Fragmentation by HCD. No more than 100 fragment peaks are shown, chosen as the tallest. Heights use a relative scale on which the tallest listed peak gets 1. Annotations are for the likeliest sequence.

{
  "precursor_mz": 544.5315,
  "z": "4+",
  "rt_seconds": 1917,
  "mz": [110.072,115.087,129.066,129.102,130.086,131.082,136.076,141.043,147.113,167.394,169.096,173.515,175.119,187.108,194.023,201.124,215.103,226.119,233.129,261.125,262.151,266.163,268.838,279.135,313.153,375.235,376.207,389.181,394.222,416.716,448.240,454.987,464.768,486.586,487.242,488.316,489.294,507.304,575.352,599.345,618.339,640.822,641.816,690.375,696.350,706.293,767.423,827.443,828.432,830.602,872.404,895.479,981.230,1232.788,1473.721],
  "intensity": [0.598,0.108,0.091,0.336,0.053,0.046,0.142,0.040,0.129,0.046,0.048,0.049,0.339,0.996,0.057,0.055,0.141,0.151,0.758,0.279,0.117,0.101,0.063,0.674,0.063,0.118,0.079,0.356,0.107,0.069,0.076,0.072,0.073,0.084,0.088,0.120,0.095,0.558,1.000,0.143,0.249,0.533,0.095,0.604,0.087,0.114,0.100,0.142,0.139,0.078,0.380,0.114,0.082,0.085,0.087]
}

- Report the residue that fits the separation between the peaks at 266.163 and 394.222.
  A difference of 128.059 is observed; it matches glutamine (Q), residue mass 128.059.

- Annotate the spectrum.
  175.119 y1 +R, 262.151 y2 +S, 375.235 y3 +L, 488.316 y4 +L, 575.352 y5 +S, 690.375 y6 +D, 827.443 y7 +H, 640.822 y11 2+, 266.163 b2 +HK, 394.222 b3 +Q, 507.304 b4 +I, 767.423 b6 +PY, 895.479 b7 +Q, 448.240 b7 2+, 376.207 b3-H2O, 489.294 b4-H2O, 201.124 internal SL, 226.119 internal QP, 233.129 internal PY-CO, 261.125 internal PY, 389.181 internal PYQ, 706.293 internal PQNNHD, 110.072 imm H, 136.076 imm Y

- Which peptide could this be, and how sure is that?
  HKQIPYQPQNNHDSLLSR
Conf.: 99%

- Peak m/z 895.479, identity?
  That peak, m/z 895.479, is b7: the first 7 residues (HKQIPYQ), charge 1+.

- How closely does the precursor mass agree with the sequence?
  Theory gives m/z 544.5318; the error is then -0.6 ppm.

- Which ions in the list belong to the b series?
  b2, b3, b4, b6 and b7.

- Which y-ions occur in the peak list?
  y1, y2, y3, y4, y5, y6, y7 and y11.